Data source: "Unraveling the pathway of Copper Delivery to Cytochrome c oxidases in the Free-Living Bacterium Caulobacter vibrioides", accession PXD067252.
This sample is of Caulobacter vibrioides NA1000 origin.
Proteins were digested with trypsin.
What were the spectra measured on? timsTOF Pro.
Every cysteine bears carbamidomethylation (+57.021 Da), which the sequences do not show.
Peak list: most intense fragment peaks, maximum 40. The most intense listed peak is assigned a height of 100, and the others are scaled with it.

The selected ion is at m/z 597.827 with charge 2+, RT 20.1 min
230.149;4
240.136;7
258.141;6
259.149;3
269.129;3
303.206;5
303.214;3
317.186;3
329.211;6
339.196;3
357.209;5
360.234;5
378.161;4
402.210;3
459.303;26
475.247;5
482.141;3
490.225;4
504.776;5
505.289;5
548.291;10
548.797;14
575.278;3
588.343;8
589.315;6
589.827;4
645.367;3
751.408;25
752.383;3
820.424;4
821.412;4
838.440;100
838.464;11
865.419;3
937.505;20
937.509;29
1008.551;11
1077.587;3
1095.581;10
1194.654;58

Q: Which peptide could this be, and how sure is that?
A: VSAVSYEVGKR
Posterior probability: 99%

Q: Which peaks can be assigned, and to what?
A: y2 +KR at 303.214, y3 +G at 360.234, y4 +V at 459.303, y5 +E at 588.343, y6 +Y at 751.408, y7 +S at 838.440, y8 +V at 937.509, y9 +A at 1008.551, y9++ at 504.776, y10 +S at 1095.581, y10++ at 548.291, b3 +VSA at 258.141, b4 +V at 357.209, y7-H2O at 820.424, y7-NH3 at 821.412, b3-H2O at 240.136, a3 at 230.149, precursor-NH3++ at 589.315